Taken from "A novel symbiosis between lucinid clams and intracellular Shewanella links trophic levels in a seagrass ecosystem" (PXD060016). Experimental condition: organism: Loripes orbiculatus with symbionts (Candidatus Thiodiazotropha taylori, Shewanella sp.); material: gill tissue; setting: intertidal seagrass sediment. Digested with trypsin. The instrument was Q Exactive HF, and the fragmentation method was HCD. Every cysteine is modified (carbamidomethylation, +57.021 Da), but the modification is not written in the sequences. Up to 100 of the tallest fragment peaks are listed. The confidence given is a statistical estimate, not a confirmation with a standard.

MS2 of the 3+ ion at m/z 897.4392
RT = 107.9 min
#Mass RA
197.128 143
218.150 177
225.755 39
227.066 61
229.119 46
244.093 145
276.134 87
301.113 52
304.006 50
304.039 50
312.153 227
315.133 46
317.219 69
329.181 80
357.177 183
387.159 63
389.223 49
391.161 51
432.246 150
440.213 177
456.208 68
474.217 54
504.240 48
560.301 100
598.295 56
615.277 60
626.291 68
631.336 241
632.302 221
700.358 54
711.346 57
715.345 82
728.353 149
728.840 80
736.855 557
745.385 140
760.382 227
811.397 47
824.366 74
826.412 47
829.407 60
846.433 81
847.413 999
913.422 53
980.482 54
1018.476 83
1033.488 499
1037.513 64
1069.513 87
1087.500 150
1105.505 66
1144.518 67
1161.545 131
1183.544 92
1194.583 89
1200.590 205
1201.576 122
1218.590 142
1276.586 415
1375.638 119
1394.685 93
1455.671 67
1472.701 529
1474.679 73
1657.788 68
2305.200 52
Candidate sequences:
1. IDQFQLTN[Deamidated]GSLPVDQWSEAQDVAK (highly likely, 95%)
Chemical formula: C118H180N30O42
Monoisotopic mass: 2689.2871 Da
Precursor error: +3.2 ppm
Intensity explained: 81%
Cleavages seen: 20 of 23
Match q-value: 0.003
Source protein: Uncharacterized protein (JAZ07_24795, A0A9E4N8T6)
Observed mass: 2689.296 Da
Annotated peaks: 218.150 -> y2 +AK; 317.219 -> y3 +V; 432.246 -> y4 +D; 560.301 -> y5 +Q; 631.336 -> y6 +A; 760.382 -> y7 +E; 847.413 -> y8 +S; 1033.488 -> y9 +W; 1161.545 -> y10 +Q; 1276.586 -> y11 +D; 1375.638 -> y12 +V; 1472.701 -> y13 +P; 736.855 -> y13^2; 229.119 -> b2 +ID; 357.177 -> b3 +Q; 504.240 -> b4 +F; 632.302 -> b5 +Q; 745.385 -> b6 +L; 846.433 -> b7 +T; 1018.476 -> b9 +N[Deamidated]G; 1105.505 -> b10 +S; 1218.590 -> b11 +L; 1657.788 -> b15; 1144.518 -> y10-NH3; 1455.671 -> y13-NH3; 615.277 -> b5-NH3; 728.353 -> b6-NH3; 829.407 -> b7-NH3; 1087.500 -> b10-H2O; 1200.590 -> b11-H2O; 1201.576 -> b11-NH3; 329.181 -> a3; 197.128 -> PV internal; 244.093 -> DQ internal; 276.134 -> QF internal; 312.153 -> PVD internal; 391.161 -> DQF internal; 440.213 -> PVDQ internal; 626.291 -> PVDQW internal